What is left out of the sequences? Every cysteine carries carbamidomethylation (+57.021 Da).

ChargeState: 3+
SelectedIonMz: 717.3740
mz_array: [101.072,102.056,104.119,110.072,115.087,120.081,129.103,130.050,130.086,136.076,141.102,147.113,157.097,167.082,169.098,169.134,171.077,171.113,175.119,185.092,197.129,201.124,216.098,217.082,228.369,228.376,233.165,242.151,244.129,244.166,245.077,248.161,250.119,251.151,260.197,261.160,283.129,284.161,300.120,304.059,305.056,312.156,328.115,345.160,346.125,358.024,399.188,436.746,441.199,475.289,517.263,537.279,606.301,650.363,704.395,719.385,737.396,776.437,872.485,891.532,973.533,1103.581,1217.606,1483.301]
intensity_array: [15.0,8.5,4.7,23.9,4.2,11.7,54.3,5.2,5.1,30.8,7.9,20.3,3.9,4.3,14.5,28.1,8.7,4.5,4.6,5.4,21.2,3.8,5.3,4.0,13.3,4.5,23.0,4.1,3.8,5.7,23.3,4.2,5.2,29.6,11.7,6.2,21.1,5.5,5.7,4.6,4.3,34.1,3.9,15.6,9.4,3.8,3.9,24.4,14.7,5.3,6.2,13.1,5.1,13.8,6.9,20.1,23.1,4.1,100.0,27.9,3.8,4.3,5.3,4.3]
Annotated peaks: y1 +K at 147.113 | y2 +L at 260.197 | y4 +SQ at 475.289 | y6 +TQ at 704.395 | y8 +PA at 872.485 | y8++ at 436.746 | y9 +T at 973.533 | y11 +DE at 1217.606 | b2 +LH at 251.151 | b5 +SAQ at 537.279 | b6 +L at 650.363 | b7 +S at 737.396 | y1-H2O at 129.103 | y1-NH3 at 130.086 | b7-H2O at 719.385 | internal-SPV at 284.161 | internal-PVD at 312.156 | internal-DET-H2O at 328.115 | internal-DET at 346.125 | internal-SPVD at 399.188 | internal-PVDE at 441.199 | imm(Q) at 101.072 | imm(E) at 102.056 | imm(H) at 110.072
Peptide candidates:
#1 LHSAQLSPVDETPATQSQLK (very strong, 99%)
Mods: none
Chemical formula: C92H152N26O33
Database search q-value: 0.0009
Protein: Centromere protein U (Cenpu, Q8C4M7)
Position in protein: 180-199
Taxon: Mus musculus
Precursor neutral mass: 2149.100 Da
Order taken from the database: L1-H2, S3-Q5, P8-V9, D10-E11, P13-A14, T15-Q16, S17-Q18

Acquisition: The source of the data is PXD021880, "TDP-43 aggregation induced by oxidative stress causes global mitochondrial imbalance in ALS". Organism(s): Mus musculus. The sample was digested using trypsin. Data acquired on Q Exactive HF. Charge deconvolution was applied to those fragments whose charge was readable.